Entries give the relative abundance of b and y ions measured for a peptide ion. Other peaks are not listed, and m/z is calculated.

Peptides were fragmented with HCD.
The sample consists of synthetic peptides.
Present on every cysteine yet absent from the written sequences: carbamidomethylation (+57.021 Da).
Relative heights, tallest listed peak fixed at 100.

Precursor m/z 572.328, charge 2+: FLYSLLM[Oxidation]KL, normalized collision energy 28
132.1019 2 y1
260.1969 9 y2
261.1598 47 b2
407.2323 11 y3
424.2231 5 b3
442.2515 10 y7(2+)
498.7935 2 y8(2+)
511.2551 2 b4
520.3163 14 y4
633.4004 12 y5
720.4324 37 y6
883.4957 100 y7
996.5798 10 y8

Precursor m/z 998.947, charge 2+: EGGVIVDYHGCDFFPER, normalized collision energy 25
343.1612 75 b4
401.2143 100 y3
456.2453 50 b5
555.3137 25 b6
670.3406 25 b7
695.3511 75 y5
771.3275 50 y12(2+)
827.8696 75 y13(2+)
970.4629 50 b9
1027.4302 100 y8
1164.4891 75 y9
1302.5419 25 b12
1327.5525 50 y10
1442.5793 75 y11
1541.6478 50 y12

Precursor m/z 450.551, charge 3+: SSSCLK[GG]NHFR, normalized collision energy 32
175.0713 47 b2
175.1190 57 y1
287.1483 7 y4(2+)
322.1874 60 y2
408.2172 20 y5(2+)
459.2463 53 y3
464.7592 51 y6(2+)
544.7745 60 y7(2+)
573.2892 100 y4
588.2905 78 y8(2+)
631.8066 22 y9(2+)
815.4271 83 y5
928.5112 51 y6

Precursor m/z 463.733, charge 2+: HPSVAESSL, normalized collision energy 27
110.0706 19 imm(H)
132.1019 100 y1
219.1339 73 y2
235.1190 41 b2
311.1532 13 b6(2+)
421.2194 22 b4
492.2565 44 b5
621.2991 56 b6
708.3311 43 b7
795.3632 48 b8

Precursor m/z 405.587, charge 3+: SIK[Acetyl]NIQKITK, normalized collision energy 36
147.1128 76 y1
201.1234 22 b2
248.1605 100 y2
361.2445 44 y3
371.2289 37 b3
422.7662 5 y7(2+)
485.2718 11 b4
489.3395 38 y4
507.8189 23 y8(2+)
617.3981 27 y5
730.4822 30 y6
844.5251 36 y7

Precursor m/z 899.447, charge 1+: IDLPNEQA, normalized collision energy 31
218.1135 6 y2
229.1183 10 b2
342.2024 7 b3
347.1561 9 y3
461.1991 6 y4
553.2980 4 b5
558.2518 100 y5
671.3359 16 y6
682.3406 10 b6